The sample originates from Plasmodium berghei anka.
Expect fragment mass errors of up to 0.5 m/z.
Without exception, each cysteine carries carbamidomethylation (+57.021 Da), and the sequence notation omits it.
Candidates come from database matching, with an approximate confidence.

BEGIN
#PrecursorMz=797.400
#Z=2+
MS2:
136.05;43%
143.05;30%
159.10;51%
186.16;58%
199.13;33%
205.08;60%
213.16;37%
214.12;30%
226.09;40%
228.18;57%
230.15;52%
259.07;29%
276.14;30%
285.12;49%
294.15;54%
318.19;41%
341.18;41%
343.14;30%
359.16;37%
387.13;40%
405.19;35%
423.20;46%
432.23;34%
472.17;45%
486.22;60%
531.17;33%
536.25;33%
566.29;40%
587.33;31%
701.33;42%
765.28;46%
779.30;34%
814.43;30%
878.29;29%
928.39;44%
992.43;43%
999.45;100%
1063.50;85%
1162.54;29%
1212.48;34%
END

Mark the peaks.
205.08 (b2), 276.14 (y2-H2O), 294.15 (y2), 318.19 (b3), 423.20 (y3), 432.23 (b4), 531.17 (b5), 536.25 (y4), 765.28 (y6), 878.29 (y7), 992.43 (y8), 1063.50 (y9), 1162.54 (y10)

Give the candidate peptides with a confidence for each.
FGLNVANLNDIEM(ox)K (confidence 0.99)

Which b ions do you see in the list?
b2, b3, b4 and b5.